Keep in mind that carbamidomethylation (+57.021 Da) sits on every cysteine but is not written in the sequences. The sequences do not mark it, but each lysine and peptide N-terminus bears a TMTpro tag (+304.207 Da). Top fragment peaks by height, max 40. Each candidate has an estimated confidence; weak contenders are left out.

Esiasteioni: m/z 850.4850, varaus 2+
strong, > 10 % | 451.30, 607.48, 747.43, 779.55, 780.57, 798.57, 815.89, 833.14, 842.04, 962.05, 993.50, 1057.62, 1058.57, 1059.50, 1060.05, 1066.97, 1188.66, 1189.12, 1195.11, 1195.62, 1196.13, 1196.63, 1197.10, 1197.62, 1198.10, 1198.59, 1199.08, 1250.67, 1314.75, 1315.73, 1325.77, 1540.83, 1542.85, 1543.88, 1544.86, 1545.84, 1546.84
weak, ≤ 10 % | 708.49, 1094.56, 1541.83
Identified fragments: {"451.30": "y(1)", "607.48": "y(3)", "708.49": "y(4)", "779.55": "y(5)"}
Best candidate: AASGSGWATGVK
How sure: 0.70
Observed mass: 1698.955 Da

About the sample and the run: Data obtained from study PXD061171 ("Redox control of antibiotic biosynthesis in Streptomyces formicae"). The sample was obtained from Streptomyces formicae. Recorded for this sample: material: whole-cell biomass; medium: SFM agar; time: 5 days growth. Digestion was done with trypsin. Mass spectrometer: Orbitrap Eclipse. Fragmentation method: CID. Fragments were measured at unit resolution, so match them within 0.5 m/z.